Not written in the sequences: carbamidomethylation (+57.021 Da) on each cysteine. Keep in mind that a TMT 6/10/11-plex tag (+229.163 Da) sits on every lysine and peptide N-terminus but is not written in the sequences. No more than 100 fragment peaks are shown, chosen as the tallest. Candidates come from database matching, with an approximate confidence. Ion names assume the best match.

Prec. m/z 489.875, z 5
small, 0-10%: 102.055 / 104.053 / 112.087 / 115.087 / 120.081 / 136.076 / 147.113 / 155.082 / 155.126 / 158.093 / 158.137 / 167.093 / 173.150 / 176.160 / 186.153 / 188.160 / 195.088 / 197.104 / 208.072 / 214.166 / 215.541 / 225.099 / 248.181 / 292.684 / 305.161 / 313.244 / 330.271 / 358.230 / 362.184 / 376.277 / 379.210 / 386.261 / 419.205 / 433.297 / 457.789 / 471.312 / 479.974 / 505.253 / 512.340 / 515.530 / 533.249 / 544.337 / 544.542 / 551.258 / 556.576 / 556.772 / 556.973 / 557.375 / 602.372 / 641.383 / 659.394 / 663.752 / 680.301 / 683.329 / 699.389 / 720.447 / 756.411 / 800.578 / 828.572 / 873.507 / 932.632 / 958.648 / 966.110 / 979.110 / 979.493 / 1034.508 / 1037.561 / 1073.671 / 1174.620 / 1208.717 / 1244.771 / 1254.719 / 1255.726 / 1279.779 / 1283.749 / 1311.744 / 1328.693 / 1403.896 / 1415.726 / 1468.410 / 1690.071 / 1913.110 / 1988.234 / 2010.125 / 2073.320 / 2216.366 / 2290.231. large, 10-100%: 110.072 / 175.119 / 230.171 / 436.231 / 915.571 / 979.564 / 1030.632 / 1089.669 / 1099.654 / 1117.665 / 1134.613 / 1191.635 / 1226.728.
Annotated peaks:
imm E 102.06
imm H 110.07
imm R-NH3 112.09
imm F 120.08
int GP 155.08
y1-NH3 158.09
int HG-CO 167.09
y1 175.12
int HG 195.09
int SH-CO 197.10
int SH 225.10
tag ion 230.17
y2-NH3 305.16
b1 358.23
y3-NH3 362.18
y3 379.21
y4-NH3 419.21
y4 436.23
b2 471.31
int GPK 512.34
y5-H2O 533.25
y5 551.26
int GPKE 641.38
y6 680.30
int PKED 699.39
int PKEDG 756.41
a3 800.58
b3 828.57
b5 1030.63
y7 1037.56
a6 1089.67
b6-H2O 1099.65
b6 1117.67
y8 1134.61
y9 1191.64
a7 1226.73
b7 1254.72
a8 1283.75
b8 1311.74
y10 1328.69
y11 1415.73
b12 2010.13
Likeliest peptide: QLKSDSHGPKEDGGFR [99%]
Modifications: only the fixed ones
Elemental formula: C98[13C]12H176N27[15N]3O32
Calculated mass: 2444.3381 Da
Matched intensity: 72%
Protein: Cytoskeleton-associated protein 4 (CKAP4, Q07065)
Protein's organism: Homo sapiens
Residues the ladder does not order: S4-D5, G14-F15

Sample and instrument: Organism(s): Homo sapiens. Conditions of this sample: strain: iPSC line with NKX2-1 GFP and SFTPC tdTomato reporters; material: iPSC-derived alveolar epithelial type 2 cells; genotype: doxycycline-inducible KRAS G12D in AAVS1; extract: whole proteome; tmt mix: doxycycline vs vehicle. The protease used was trypsin. Spectra were acquired on Q Exactive HF-X. Multiply charged fragments may be listed at their singly charged m/z, since the data were charge-deconvoluted.